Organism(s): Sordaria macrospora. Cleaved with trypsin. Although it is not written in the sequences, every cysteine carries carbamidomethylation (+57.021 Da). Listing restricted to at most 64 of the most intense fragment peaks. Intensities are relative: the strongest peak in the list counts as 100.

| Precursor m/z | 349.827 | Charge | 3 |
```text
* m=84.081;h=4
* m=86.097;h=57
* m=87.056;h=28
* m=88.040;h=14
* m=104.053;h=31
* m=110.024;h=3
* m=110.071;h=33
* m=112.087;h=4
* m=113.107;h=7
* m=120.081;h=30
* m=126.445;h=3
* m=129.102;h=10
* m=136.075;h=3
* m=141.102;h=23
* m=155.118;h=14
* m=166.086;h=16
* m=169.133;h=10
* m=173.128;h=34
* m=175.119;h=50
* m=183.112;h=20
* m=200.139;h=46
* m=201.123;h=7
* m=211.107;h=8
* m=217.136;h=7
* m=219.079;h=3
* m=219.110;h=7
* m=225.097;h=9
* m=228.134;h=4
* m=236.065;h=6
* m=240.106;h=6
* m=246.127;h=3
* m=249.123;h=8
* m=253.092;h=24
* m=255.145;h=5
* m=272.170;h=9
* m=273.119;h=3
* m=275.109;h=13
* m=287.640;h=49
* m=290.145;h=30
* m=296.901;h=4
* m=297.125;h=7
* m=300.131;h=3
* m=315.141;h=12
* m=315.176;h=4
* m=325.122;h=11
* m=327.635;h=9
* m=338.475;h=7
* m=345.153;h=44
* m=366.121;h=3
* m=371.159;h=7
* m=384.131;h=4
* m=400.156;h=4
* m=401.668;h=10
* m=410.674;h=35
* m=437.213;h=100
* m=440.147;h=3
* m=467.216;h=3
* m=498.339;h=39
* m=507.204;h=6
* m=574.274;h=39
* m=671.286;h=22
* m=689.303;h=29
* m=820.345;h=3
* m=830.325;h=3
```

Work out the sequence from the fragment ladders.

Precursor m/z = 349.827, charge = 3+, neutral mass = 1046.459 Da.

y series, read from the C-terminus, starting from water plus a proton (19.018):
y1 175.119: +156.101 = R
y2 290.145: +115.026 = D
y3 437.213: +147.068 = F
y4 574.274: +137.061 = H
y5 689.303: +115.029 = D
y6 820.345: +131.042 = M
Intact peptide (MH+) less the final y ion: 227.12 = a mass that would fit A + R, or L/I + N, or Q + V

The steps fix (227.12 Da)MDHFDR, where a mass stands for residues that they leave open.

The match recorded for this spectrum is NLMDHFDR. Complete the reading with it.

227.12: NL, 227.127 by calculation
The peptide's calculated mass is 1046.460 Da.

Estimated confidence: 99%
Assignments: 86.097 is imm L/I, 87.056 is a1, 88.040 is imm D, 104.053 is imm M, 110.071 is imm H, 112.087 is imm R-17, 120.081 is imm F, 175.119 is y1, 200.139 is a2, 211.107 is b2-17, 219.110 is y3^2, 225.097 is int. DH-28, 228.134 is b2, 253.092 is int. DH, 273.119 is y2-17, 287.640 is y4^2, 290.145 is y2, 297.125 is b5-18^2, 345.153 is y5^2, 371.159 is b6-17^2, 384.131 is int. MDH, 401.668 is y6-18^2, 410.674 is y6^2, 437.213 is y3, 467.216 is y7^2, 574.274 is y4, 671.286 is y5-18, 689.303 is y5, 820.345 is y6